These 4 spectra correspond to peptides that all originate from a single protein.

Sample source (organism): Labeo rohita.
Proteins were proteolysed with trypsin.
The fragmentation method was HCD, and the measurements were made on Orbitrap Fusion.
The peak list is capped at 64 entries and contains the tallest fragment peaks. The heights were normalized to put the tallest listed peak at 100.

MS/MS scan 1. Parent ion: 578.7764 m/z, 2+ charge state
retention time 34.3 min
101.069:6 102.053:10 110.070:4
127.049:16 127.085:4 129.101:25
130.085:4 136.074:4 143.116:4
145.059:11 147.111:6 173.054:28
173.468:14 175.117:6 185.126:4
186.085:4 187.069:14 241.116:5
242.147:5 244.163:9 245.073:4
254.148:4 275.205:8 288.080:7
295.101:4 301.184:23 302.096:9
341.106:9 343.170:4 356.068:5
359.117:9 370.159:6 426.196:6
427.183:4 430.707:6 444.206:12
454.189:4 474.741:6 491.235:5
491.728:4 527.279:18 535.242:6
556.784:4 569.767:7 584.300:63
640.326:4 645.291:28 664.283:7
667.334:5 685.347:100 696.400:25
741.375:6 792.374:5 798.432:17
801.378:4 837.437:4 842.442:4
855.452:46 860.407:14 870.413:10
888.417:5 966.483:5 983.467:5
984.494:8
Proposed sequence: GDEGLTGPEGPK (99%)
Peaks accounted for: 102.053 (immonium E), 129.101 (y1-18), 130.085 (y1-17), 145.059 (a2), 147.111 (y1), 173.054 (b2), 187.069 (internal-EG), 244.163 (y2), 245.073 (internal-DE), 301.184 (y3), 302.096 (b3), 341.106 (b4-18), 359.117 (b4), 454.189 (b5-18), 527.279 (y5), 569.767 (precursor-18^2+), 584.300 (y6), 667.334 (y7-18), 685.347 (y7), 798.432 (y8), 837.437 (y9-18), 855.452 (y9), 966.483 (y10-18), 984.494 (y10)

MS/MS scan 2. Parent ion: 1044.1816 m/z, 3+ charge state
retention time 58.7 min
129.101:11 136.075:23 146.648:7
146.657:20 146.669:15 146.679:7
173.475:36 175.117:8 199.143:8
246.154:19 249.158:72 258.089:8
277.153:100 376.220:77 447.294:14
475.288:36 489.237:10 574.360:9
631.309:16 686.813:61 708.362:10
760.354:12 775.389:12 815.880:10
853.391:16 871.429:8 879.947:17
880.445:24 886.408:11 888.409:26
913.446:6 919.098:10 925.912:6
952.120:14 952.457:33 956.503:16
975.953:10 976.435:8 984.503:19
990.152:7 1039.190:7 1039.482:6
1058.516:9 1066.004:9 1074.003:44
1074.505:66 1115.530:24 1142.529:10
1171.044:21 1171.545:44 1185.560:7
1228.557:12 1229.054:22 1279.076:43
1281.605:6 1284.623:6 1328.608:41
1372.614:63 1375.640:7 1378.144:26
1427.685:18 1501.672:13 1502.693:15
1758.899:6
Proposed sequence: YIVVVTDGHPVTGYKEPC[+57.0215]GGIQEAANEAR (99%)
Peaks accounted for: 136.075 (immonium Y), 175.117 (y1), 199.143 (internal-VV), 246.154 (y2), 249.158 (a2), 258.089 (internal-PC[+57.0215]), 277.153 (b2), 376.220 (b3), 447.294 (a4), 475.288 (b4), 489.237 (y4), 574.360 (b5), 631.309 (y6), 686.813 (y13^2+), 760.354 (y7), 871.429 (b16-17^2+), 879.947 (b16^2+), 880.445 (b16^2+ 13C), 888.409 (y8), 919.098 (y26^3+), 952.120 (y27^3+), 952.457 (y27^3+ 13C), 975.953 (y18^2+), 984.503 (b9), 1058.516 (y10), 1074.003 (y20^2+), 1074.505 (y20^2+ 13C), 1115.530 (y11), 1142.529 (y21^2+), 1171.044 (y22^2+), 1171.545 (y22^2+ 13C), 1228.557 (y23^2+), 1229.054 (y23^2+ 13C), 1279.076 (y24^2+), 1328.608 (y25^2+), 1372.614 (y13), 1378.144 (y26^2+), 1427.685 (y27^2+), 1501.672 (y14), 1758.899 (b16)

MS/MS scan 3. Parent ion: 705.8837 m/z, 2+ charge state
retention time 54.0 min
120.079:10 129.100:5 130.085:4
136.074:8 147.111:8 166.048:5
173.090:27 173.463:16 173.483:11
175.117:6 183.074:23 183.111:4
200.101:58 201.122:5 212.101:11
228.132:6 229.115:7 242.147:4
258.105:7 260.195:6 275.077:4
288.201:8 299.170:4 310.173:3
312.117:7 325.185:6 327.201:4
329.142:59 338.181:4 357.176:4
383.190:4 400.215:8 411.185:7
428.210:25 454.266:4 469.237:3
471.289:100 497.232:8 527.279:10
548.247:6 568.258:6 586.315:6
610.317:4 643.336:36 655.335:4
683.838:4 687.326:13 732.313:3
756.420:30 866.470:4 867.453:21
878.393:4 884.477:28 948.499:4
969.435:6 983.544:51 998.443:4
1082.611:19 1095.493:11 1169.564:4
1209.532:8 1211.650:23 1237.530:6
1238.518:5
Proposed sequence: AQEVVQLGDPNIK (99%)
Peaks accounted for: 129.100 (y1-18), 130.085 (y1-17), 147.111 (y1), 183.074 (b2-17), 200.101 (b2), 201.122 (internal-EV-28), 212.101 (internal-PN), 228.132 (internal-VQ), 229.115 (internal-EV), 242.147 (internal-QL), 258.105 (internal-QE), 260.195 (y2), 299.170 (internal-QLG), 312.117 (b3-17), 325.185 (internal-PNI), 327.201 (internal-VVQ), 329.142 (b3), 357.176 (internal-QEV), 383.190 (internal-LGDP), 400.215 (a4), 411.185 (b4-17), 428.210 (b4), 454.266 (y4-17), 471.289 (y4), 527.279 (b5), 586.315 (y5), 643.336 (y6), 655.335 (b6), 756.420 (y7), 866.470 (y8-18), 867.453 (y8-17), 884.477 (y8), 983.544 (y9), 1082.611 (y10), 1211.650 (y11)

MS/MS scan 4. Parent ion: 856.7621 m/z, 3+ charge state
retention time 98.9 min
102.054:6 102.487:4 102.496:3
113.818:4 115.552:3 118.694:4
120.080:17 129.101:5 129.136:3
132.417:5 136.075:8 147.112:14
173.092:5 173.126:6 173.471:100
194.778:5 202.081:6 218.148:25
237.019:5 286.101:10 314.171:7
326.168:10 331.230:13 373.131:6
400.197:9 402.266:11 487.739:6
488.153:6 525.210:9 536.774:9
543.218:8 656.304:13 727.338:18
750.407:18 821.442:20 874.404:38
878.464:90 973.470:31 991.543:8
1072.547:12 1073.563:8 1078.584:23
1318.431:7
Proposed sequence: C[+57.0215]GPLDIAFVVDSSESIGASNFAIAK (99%)
Peaks accounted for: 102.054 (immonium E), 120.080 (immonium F), 129.101 (y1-18), 147.112 (y1), 202.081 (internal-SN), 218.148 (y2), 314.171 (internal-VVD), 326.168 (internal-PLD), 331.230 (y3), 402.266 (y4), 525.210 (b5-18), 543.218 (b5), 656.304 (b6), 727.338 (b7), 750.407 (y7), 821.442 (y8), 874.404 (b8), 878.464 (y9), 973.470 (b9), 991.543 (y10), 1072.547 (b10), 1078.584 (y11)

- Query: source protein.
  Tryptophan 2,3-dioxygenase (TDO2, A0A498NRY6).

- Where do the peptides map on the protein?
  YIVVVTDGHPVTGYKEPCGGIQEAANEAR (424-452), GDEGLTGPEGPK (746-757), CGPLDIAFVVDSSESIGASNFAIAK (878-902), AQEVVQLGDPNIK (934-946).

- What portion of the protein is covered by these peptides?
  Residues covered: 79; residues in the protein: 1278; coverage: 6%.